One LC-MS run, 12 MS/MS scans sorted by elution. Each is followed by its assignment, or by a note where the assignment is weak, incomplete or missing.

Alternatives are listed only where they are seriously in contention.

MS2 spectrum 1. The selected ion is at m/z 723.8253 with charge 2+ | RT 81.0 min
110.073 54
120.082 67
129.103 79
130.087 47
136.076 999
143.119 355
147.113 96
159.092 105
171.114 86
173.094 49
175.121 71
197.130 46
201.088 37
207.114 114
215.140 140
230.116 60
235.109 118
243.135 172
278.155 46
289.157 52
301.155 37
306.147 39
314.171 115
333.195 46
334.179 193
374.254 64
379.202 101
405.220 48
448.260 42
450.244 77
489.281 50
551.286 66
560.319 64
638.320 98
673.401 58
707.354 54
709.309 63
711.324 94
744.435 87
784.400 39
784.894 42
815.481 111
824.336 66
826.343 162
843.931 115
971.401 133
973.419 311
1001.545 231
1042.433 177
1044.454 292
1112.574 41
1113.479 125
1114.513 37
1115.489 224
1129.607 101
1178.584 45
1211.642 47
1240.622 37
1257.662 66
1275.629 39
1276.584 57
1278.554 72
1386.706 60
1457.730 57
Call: GLYAAFDC(cam)T(-h2o)ATM(ox)K
Certainty: toss-up
Other contenders: GLYAAFDC(cam)TAT(-h2o)M(ox)K - toss-up; GLYAAFD(-h2o)C(cam)TATM(ox)K - long shot
Source protein: Pyruvate carboxylase, mitochondrial (PC, P11498) | Position in protein: 843-855 | Taxon: Homo sapiens
Peaks accounted for (top candidate): 147.113 [y1], 709.309 [y6], 824.336 [y7], 971.401 [y8], 1042.433 [y9], 1113.479 [y10], 171.114 [b2], 334.179 [b3], 405.220 [b4], 129.103 [y1-H2O], 130.087 [y1-NH3], 143.119 [a2], 306.147 [int YAA], 120.082 [immonium F], 136.076 [immonium Y]

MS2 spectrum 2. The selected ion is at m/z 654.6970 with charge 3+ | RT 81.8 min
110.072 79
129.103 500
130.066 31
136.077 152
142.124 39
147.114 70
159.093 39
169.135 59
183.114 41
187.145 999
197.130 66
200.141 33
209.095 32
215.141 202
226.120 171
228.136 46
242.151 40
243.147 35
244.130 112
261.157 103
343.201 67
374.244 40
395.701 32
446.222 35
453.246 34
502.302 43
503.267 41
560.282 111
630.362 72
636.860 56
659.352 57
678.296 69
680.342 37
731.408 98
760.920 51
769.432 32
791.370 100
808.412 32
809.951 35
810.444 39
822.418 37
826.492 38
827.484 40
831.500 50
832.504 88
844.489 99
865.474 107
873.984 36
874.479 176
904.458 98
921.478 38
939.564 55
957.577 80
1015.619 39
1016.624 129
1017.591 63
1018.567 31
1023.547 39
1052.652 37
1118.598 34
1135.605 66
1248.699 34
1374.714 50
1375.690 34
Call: TIQVEN(-nh3)SHLILTGAGALNK
Certainty: likely
Peaks accounted for: 147.114 [y1], 261.157 [y2], 374.244 [y3], 502.302 [y5], 630.362 [y7], 731.408 [y8], 844.489 [y9], 957.577 [y10], 760.920 [y15(2+)], 810.444 [y16(2+)], 874.479 [y17(2+)], 215.141 [b2], 343.201 [b3], 503.267 [b9(2+)], 1118.598 [b10], 129.103 [y1-H2O], 243.147 [y2-H2O], 244.130 [y2-NH3], 826.492 [y9-H2O], 827.484 [y9-NH3], 939.564 [y10-H2O], 1052.652 [y11-H2O], 865.474 [y17-H2O(2+)], 197.130 [b2-H2O], 187.145 [a2], 200.141 [int QV-CO], 228.136 [int QV], 242.151 [int IQ], 110.072 [immonium H]

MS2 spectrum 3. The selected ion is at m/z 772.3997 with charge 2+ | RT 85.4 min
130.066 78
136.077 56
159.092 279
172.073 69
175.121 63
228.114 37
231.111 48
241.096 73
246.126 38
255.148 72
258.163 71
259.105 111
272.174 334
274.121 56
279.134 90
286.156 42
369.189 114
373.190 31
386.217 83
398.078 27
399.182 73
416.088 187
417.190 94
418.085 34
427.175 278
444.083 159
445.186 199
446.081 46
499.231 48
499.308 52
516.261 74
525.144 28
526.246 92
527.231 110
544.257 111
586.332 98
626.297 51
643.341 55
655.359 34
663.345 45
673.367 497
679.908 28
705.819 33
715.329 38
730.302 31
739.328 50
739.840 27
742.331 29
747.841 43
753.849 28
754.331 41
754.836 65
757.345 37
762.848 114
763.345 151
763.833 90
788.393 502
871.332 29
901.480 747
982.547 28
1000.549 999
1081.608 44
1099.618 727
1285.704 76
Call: (cam)-GGSWVVIDSSINPR
Certainty: toss-up
Peaks accounted for: 175.121 [y1], 272.174 [y2], 386.217 [y3], 499.308 [y4], 586.332 [y5], 673.367 [y6], 788.393 [y7], 901.480 [y8], 1000.549 [y9], 1099.618 [y10], 1285.704 [y11], 172.073 [b2], 259.105 [b3], 445.186 [b4], 544.257 [b5], 255.148 [y2-NH3], 369.189 [y3-NH3], 655.359 [y6-H2O], 982.547 [y9-H2O], 1081.608 [y10-H2O], 241.096 [b3-H2O], 427.175 [b4-H2O], 526.246 [b5-H2O], 231.111 [a3], 417.190 [a4], 516.261 [a5], 246.126 [int SW-CO], 258.163 [int WV-CO], 274.121 [int SW], 286.156 [int WV], 373.190 [int SWV], 159.092 [immonium W]

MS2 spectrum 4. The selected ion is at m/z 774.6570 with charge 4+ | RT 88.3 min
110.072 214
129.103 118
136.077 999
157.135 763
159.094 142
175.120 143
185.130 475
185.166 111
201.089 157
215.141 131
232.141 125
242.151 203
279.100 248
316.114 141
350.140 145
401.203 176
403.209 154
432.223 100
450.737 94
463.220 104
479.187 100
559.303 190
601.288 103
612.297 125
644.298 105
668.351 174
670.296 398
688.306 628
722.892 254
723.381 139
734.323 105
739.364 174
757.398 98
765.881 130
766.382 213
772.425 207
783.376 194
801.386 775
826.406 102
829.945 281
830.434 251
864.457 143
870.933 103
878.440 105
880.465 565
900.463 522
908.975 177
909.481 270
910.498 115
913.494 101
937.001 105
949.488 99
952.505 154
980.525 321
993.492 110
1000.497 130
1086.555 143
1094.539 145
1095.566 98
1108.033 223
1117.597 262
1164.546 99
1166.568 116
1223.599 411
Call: LQVEH(cam)TVTEEITDVDLVHAQIHVAEGR
Certainty: toss-up
Other contenders: LQVE(cam)HTVTEEITDVDLVHAQIHVAEGR - long shot
Peaks accounted for (top candidate): 175.120 [y1], 232.141 [y2], 432.223 [y4], 668.351 [y6], 909.481 [y8], 980.525 [y9], 1117.597 [y10], 559.303 [y10(2+)], 722.892 [y13(2+)], 772.425 [y14(2+)], 829.945 [y15(2+)], 880.465 [y16(2+)], 937.001 [y17(2+)], 242.151 [b2], 864.457 [b7], 1094.539 [b9], 1223.599 [b10], 612.297 [b10(2+)], 826.406 [b14(2+)], 110.072 [immonium H]

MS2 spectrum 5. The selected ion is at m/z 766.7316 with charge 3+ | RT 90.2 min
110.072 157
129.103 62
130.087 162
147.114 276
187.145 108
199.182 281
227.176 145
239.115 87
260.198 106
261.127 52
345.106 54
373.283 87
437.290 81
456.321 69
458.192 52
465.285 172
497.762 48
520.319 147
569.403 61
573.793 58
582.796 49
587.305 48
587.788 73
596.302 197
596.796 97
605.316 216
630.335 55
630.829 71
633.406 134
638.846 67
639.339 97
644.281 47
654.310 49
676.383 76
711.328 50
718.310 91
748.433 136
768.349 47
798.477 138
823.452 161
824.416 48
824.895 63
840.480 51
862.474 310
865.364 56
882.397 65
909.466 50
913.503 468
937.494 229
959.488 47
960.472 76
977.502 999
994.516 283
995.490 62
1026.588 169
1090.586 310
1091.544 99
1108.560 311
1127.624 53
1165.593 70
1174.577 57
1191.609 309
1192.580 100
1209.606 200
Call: N(deam)GILASPQSAPGNLDNSKSGEIK
Certainty: toss-up
Other contenders: NGILASPQSAPGNLDNSKSGEIK selected as M+1 - long shot
Peaks accounted for (top candidate): 147.114 [y1], 260.198 [y2], 748.433 [y7], 862.474 [y8], 977.502 [y9], 1090.586 [y10], 129.103 [y1-H2O], 130.087 [y1-NH3], 959.488 [y9-H2O], 960.472 [y9-NH3]

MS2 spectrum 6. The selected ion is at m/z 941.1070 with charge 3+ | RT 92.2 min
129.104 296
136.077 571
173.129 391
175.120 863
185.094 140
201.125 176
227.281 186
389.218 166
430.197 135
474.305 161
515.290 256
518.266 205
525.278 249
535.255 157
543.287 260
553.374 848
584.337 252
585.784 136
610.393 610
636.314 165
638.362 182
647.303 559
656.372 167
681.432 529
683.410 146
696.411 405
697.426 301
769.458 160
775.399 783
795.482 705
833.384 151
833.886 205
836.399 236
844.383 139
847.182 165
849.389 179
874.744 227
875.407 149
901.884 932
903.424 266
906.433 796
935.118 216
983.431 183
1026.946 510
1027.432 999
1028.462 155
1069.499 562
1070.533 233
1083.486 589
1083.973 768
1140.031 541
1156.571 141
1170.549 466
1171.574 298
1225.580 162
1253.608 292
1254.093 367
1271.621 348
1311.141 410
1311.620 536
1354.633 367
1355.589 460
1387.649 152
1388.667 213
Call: LSDGGLLLSYDGSSYTTYMKEEVDR with a sodium ion in place of a proton (+21.982 Da) (unlocalised)
Certainty: very likely
Source protein: Acetyl-CoA carboxylase 1 (ACACA, Q13085) | Position in protein: 709-733 | Taxon: Homo sapiens
Peaks accounted for: 175.120 [y1], 389.218 [y3], 518.266 [y4], 647.303 [y5], 775.399 [y6], 906.433 [y7], 1069.499 [y8], 535.255 [y8(2+)], 1170.549 [y9], 585.784 [y9(2+)], 1271.621 [y10], 636.314 [y10(2+)], 833.384 [y14(2+)], 901.884 [y15(2+)], 983.431 [y16(2+)], 1026.946 [y17(2+)], 1083.486 [y18(2+)], 1140.031 [y19(2+)], 1354.633 [y24(2+)], 201.125 [b2], 430.197 [b5], 543.287 [b6], 656.372 [b7], 769.458 [b8], 1156.571 [b11], 1387.649 [b14], 1253.608 [y10-H2O], 525.278 [b6-H2O], 638.362 [b7-H2O], 173.129 [a2], 515.290 [a6], 935.118 [precursor-H2O(3+)], 136.077 [immonium Y], 833.886 [y14(2+) isotope]

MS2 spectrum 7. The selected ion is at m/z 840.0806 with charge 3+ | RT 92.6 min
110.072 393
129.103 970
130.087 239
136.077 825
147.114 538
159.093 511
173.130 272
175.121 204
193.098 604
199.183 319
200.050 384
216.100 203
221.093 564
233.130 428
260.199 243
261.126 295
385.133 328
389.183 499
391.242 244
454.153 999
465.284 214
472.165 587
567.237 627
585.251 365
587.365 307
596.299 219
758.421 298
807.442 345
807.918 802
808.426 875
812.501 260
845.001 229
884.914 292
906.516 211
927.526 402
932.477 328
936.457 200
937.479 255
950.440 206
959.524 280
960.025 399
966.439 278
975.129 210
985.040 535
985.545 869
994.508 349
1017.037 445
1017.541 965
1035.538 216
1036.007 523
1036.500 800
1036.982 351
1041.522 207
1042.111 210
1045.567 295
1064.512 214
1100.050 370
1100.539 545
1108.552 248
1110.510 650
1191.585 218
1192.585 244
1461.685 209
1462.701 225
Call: GYVKDVDDGLQAAEEVGYPVMIK plus a sodium ion in place of a proton (+21.982 Da), site not determined
Certainty: very likely
Source protein: Acetyl-CoA carboxylase 1 (ACACA, Q13085) | Position in protein: 289-311 | Taxon: Homo sapiens
Peaks accounted for: 147.114 [y1], 260.199 [y2], 391.242 [y3], 587.365 [y5], 807.442 [y7], 906.516 [y8], 1035.538 [y9], 1036.007 [y19(2+)], 1100.050 [y20(2+)], 221.093 [b2], 884.914 [b17(2+)], 966.439 [b18(2+)], 1064.512 [b20(2+)], 129.103 [y1-H2O], 130.087 [y1-NH3], 1017.541 [y9-H2O], 193.098 [a2], 136.077 [immonium Y], 1036.500 [y19(2+) isotope]

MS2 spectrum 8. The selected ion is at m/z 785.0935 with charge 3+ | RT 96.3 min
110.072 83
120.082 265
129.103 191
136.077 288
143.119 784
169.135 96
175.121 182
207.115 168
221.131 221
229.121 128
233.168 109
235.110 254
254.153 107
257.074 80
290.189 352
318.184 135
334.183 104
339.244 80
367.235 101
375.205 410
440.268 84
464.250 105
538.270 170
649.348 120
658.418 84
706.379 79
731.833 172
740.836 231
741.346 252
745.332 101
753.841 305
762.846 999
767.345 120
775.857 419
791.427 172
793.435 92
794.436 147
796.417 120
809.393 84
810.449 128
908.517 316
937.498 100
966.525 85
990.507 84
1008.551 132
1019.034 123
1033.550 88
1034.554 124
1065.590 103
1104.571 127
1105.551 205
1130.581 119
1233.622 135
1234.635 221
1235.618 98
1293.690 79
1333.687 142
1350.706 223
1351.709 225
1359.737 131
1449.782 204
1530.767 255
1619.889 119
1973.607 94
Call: (cam)-IFGYPVGIVGNNGVLFSESAKK
Certainty: toss-up
Peaks accounted for: 649.348 [y6], 796.417 [y7], 1065.590 [y10], 1293.690 [y12], 1350.706 [y13], 1449.782 [y14], 1619.889 [y16], 810.449 [y16(2+)], 908.517 [y18(2+)], 318.184 [b2], 375.205 [b3], 538.270 [b4], 129.103 [y1-H2O], 1333.687 [y13-NH3], 143.119 [a1], 290.189 [a2], 254.153 [int PVG], 367.235 [int PVGI], 120.082 [immonium F], 136.077 [immonium Y], 1351.709 [y13 isotope]

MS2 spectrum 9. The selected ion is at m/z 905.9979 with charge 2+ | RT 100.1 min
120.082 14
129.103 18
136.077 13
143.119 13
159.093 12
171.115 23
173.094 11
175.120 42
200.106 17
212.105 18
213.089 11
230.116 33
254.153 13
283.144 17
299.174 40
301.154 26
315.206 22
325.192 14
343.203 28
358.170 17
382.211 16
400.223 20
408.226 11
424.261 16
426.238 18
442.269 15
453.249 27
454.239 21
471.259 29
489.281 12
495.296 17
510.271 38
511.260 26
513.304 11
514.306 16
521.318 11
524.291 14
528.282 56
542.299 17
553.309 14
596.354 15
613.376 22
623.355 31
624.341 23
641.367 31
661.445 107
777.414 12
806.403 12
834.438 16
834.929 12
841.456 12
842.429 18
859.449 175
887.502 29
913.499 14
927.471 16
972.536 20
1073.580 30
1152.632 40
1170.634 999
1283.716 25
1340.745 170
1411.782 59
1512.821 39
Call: VAQTAGIPTLPWSGSGLR
Certainty: near certain
PTMs: none | Elemental formula: C81H131N23O24 | Backbone bonds with an ion: 11 of 17 | Source protein: Acetyl-CoA carboxylase 1 (ACACA, Q13085) | Position in protein: 249-266 | Taxon: Homo sapiens | Termini: one end was not made by the enzyme
Peaks accounted for: 175.120 [y1], 489.281 [y5], 859.449 [y8], 972.536 [y9], 1073.580 [y10], 1170.634 [y11], 1283.716 [y12], 1340.745 [y13], 1411.782 [y14], 1512.821 [y15], 171.115 [b2], 299.174 [b3], 400.223 [b4], 471.259 [b5], 528.282 [b6], 641.367 [b7], 842.429 [y8-NH3], 1152.632 [y11-H2O], 382.211 [b4-H2O], 453.249 [b5-H2O], 454.239 [b5-NH3], 510.271 [b6-H2O], 511.260 [b6-NH3], 623.355 [b7-H2O], 624.341 [b7-NH3], 143.119 [a2], 613.376 [a7], 173.094 [int TA], 200.106 [int AQ], 212.105 [int QT-H2O], 230.116 [int QT], 283.144 [int AQT-H2O], 301.154 [int AQT], 343.203 [int TAGI], 159.093 [immonium W]

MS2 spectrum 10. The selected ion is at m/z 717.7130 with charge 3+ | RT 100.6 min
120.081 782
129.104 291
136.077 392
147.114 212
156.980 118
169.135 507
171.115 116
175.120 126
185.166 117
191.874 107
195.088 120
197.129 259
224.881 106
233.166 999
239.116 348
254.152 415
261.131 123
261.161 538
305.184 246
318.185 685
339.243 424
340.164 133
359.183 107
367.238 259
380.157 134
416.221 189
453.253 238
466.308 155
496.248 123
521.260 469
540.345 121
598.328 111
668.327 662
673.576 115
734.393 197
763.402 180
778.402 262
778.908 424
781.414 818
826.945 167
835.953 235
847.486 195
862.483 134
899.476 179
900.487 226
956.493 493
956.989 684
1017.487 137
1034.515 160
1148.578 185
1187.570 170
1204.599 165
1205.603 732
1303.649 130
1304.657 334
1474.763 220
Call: IFGYPVGIVGNN(-nh3)GVLFSESAK
Certainty: toss-up
Other contenders: IFGYPVGIVGN(-nh3)NGVLFSESAK - long shot
Peaks accounted for (top candidate): 147.114 [y1], 305.184 [y3], 521.260 [y5], 261.131 [y5(2+)], 668.327 [y6], 781.414 [y7], 1034.515 [y10], 1148.578 [y11], 1205.603 [y12], 1304.657 [y13], 1474.763 [y15], 835.953 [y17(2+)], 261.161 [b2], 318.185 [b3], 734.393 [b7], 847.486 [b8], 129.104 [y1-H2O], 416.221 [y4-H2O], 763.402 [y7-H2O], 862.483 [y8-H2O], 1017.487 [y10-NH3], 1187.570 [y12-H2O], 778.402 [y16-H2O(2+)], 778.908 [y16-NH3(2+)], 826.945 [y17-H2O(2+)], 233.166 [a2], 169.135 [int PV-CO], 171.115 [int GI], 197.129 [int PV], 254.152 [int PVG], 367.238 [int PVGI], 466.308 [int PVGIV], 120.081 [immonium F], 136.077 [immonium Y]

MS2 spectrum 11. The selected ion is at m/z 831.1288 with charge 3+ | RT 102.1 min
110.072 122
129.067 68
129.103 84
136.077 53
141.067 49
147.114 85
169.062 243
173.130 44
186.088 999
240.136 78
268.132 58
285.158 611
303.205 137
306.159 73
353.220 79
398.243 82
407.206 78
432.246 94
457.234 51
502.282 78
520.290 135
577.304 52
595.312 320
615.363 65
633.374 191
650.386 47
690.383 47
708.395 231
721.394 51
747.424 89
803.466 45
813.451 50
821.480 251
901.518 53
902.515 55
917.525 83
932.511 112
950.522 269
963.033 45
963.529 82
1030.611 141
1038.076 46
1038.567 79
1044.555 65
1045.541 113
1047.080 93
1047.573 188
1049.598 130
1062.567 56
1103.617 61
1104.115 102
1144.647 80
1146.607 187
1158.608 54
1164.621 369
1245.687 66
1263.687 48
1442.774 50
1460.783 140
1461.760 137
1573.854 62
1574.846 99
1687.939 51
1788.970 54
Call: GQVLPAHTLLN(-nh3)TVDVELIYEGVK
Certainty: toss-up
Peaks accounted for: 147.114 [y1], 303.205 [y3], 432.246 [y4], 595.312 [y5], 708.395 [y6], 821.480 [y7], 950.522 [y8], 1049.598 [y9], 1164.621 [y10], 1263.687 [y11], 1461.760 [y13], 1574.846 [y14], 1687.939 [y15], 1788.970 [y16], 963.529 [y17(2+)], 1047.573 [y19(2+)], 1104.115 [y20(2+)], 186.088 [b2], 285.158 [b3], 398.243 [b4], 917.525 [b9], 1030.611 [b10], 1442.774 [b14], 129.103 [y1-H2O], 577.304 [y5-H2O], 690.383 [y6-H2O], 803.466 [y7-H2O], 932.511 [y8-H2O], 1146.607 [y10-H2O], 1245.687 [y11-H2O], 1038.567 [y19-H2O(2+)], 1144.647 [y21-H2O(2+)], 169.062 [b2-NH3], 268.132 [b3-NH3], 306.159 [int PAH], 407.206 [int PAHT], 457.234 [int DVEL], 520.290 [int PAHTL], 633.374 [int PAHTLL], 110.072 [immonium H], 136.077 [immonium Y]

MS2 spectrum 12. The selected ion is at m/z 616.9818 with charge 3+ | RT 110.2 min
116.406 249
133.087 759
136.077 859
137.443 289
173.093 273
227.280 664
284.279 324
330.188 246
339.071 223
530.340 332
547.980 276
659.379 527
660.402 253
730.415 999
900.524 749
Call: YSLQYYMGLAEE(me)LVR
Certainty: long shot
Peaks accounted for: 530.340 [y4], 659.379 [y5], 730.415 [y6], 900.524 [y8], 136.077 [immonium Y]

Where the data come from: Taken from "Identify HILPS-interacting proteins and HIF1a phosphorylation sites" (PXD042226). Sample origin: Homo sapiens. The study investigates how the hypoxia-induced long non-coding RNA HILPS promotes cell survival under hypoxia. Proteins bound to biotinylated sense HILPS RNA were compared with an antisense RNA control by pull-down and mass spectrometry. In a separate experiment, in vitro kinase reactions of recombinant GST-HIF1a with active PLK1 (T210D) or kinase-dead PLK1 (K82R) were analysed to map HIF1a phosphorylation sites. Sample conditions: material: RNA pull-down eluate; treatment: bait: biotinylated antisense HILPS RNA (control). Proteolysis was carried out with trypsin. The mass spectrometer used was Q Exactive, with HCD as the fragmentation method.